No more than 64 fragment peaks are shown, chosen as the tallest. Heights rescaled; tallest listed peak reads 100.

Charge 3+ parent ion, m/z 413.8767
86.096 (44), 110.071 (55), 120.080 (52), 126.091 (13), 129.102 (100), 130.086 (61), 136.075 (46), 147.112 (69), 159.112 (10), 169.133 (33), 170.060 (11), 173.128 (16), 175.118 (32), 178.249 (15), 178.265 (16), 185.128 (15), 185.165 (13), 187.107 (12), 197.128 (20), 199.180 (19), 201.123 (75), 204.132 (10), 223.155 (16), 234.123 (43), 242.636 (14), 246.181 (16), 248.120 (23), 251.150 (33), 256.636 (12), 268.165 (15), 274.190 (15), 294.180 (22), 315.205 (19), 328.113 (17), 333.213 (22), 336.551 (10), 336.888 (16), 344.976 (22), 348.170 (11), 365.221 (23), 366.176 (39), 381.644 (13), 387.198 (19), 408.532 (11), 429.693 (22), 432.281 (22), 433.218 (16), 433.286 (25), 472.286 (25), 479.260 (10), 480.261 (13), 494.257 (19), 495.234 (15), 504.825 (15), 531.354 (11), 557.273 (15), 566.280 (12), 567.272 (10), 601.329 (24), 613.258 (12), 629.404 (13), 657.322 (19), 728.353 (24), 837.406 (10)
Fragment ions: 110.07 [immonium H] | 120.08 [immonium F] | 126.09 [immonium K(ac)-NH3] | 129.10 [y1-H2O] | 130.09 [y1-NH3] | 136.08 [immonium Y] | 147.11 [y1] | 248.12 [b4-NH3++] | 256.64 [b4++] | 294.18 [y2] | 365.22 [y3] | 429.69 [b7-NH3++] | 433.22 [y7++] | 494.26 [y4] | 495.23 [b4-NH3] | 566.28 [b5-NH3] | 657.32 [y5] | 728.35 [y6]
Ranked matches:
1. K[Acetyl]FGHAYEAFK, 0.55
2. [Acetyl]-KFGHAYEAFK, 0.25
Precursor neutral mass: 1238.608 Da

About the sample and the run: Recorded for this sample: organism: Saccharomyces cerevisiae. Protease used: trypsin. The experiment used HCD for fragmentation.